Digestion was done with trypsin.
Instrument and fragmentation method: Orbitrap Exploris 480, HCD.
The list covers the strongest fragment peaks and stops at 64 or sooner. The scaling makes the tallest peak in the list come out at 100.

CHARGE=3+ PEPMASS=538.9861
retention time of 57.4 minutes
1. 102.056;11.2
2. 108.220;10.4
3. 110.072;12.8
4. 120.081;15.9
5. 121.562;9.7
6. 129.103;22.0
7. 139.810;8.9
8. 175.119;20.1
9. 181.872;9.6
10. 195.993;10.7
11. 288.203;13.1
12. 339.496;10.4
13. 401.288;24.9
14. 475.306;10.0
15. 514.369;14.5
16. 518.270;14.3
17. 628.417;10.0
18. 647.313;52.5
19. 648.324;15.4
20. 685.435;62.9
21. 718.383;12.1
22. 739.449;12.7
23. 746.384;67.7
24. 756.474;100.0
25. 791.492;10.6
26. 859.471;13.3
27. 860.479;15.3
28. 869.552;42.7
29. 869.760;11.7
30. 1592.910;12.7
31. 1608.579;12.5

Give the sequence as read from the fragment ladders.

The precursor has m/z 538.9861 and charge 3+, which gives a neutral mass of 1613.936 Da.

Reading the y ions from the C-terminus, with water plus a proton (19.018) as the start:
y1 175.119: +156.101 = R
y2 288.203: +113.084 = L/I
y3 401.288: +113.085 = L/I
y4 514.369: +113.081 = L/I
y5 628.417: +114.048 = N
y6 685.435: +57.018 = G
y7 756.474: +71.039 = A
y8 869.552: +113.078 = L/I
From the end of the y ladder to the whole peptide (MH+): 745.39 = residues left unassigned

The b series is read from the N-terminus and starts from a proton (1.007):
b(n) 518.270: +517.263 = residues left unassigned
b(n) 647.313: +129.043 = E
b(n) 746.384: +99.071 = V
b(n) 859.471: +113.087 = L/I

Sequence with mass gaps: [517.263]EVLAGNLLLR. Leu and Ile weigh the same, so both are written L.

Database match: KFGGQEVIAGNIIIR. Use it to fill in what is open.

517.263: KFGGQ, 517.265 by calculation
The whole peptide comes to 1613.925 Da, against 1613.936 measured.

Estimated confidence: 99%
Annotation: y1 at 175.119 | y2 at 288.203 | y3 at 401.288 | y4 at 514.369 | y5 at 628.417 | y6 at 685.435 | y7 at 756.474 | y8 at 869.552 | b5 at 518.270 | b6 at 647.313 | b7 at 746.384 | b8 at 859.471 | y7-17 at 739.449 | immonium E at 102.056 | immonium F at 120.081